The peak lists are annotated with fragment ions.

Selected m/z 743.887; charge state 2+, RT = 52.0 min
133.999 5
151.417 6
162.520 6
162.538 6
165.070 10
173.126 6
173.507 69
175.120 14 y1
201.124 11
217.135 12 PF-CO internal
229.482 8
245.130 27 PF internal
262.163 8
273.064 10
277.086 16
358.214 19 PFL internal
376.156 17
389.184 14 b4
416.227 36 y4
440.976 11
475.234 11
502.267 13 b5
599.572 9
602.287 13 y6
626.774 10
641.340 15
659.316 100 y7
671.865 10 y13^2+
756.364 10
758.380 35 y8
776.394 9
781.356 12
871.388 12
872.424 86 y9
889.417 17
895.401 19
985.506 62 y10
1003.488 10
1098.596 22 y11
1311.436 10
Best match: GSPFLLNVGGEPSGR
Chance of being right: 99%
Mods: none | Molecular formula: C65H103N19O21 | Cleavages seen: 9 of 14 | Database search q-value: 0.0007 | Source protein: FLNA (MEDL_20938, A0A8S3RF35) | Position in protein: 281-295 | Organism: Mytilus edulis

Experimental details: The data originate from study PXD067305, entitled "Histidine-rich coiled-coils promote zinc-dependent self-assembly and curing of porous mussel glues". Sample origin: Mytilus edulis. Protease used: trypsin. Source instrument: Orbitrap Fusion.